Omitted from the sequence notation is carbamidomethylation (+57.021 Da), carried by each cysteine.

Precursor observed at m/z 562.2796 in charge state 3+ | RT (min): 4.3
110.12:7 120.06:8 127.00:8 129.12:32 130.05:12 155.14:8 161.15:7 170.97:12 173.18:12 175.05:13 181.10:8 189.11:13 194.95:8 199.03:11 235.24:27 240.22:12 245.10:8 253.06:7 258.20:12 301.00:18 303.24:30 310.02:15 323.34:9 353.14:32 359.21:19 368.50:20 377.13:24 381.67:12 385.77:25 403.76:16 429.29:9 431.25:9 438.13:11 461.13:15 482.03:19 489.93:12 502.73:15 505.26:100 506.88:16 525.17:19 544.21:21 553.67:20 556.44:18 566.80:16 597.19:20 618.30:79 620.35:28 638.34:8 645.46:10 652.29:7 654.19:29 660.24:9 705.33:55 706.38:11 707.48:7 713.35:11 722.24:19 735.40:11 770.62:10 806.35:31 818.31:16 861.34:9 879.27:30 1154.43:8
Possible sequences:
1. GSPHLSGAGDTSISDRK	confident, 99%
Modifications: none
Chemical formula: C68H113N23O27
Calculated monoisotopic mass: 1683.8176 Da
Precursor mass error: -0.4 ppm
Matched intensity: 54%
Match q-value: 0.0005
Measured neutral mass: 1683.817 Da
Order taken from the database: G1-P3, G7-A8, S14-D15, R16-K17
Fragment assignments: 505.26: y4, 618.30: y5, 705.33: y6, 129.12: y1-H2O, 353.14: y6^2, 806.35: y7, 879.27: b10, 303.24: y2, 654.19: y13^2, 553.67: y11^2, 597.19: y12^2, 722.24: y14^2, 525.17: y10^2 or b12-H2O^2, 556.44: parent-H2O^3, 403.76: y7^2, 461.13: y8^2, 489.93: y9^2, 713.35: y14-H2O^2, 706.38: y6 iso1, 861.34: b10-H2O, 431.25: b10-H2O^2, 127.00: b2-H2O, 110.12: immonium H, 253.06: y4^2

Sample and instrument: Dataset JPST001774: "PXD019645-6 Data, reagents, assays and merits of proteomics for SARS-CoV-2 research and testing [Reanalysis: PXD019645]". The digestion used trypsin. Data were collected on Orbitrap Fusion Lumos. Fragments were measured at unit resolution, so match them within 0.5 m/z.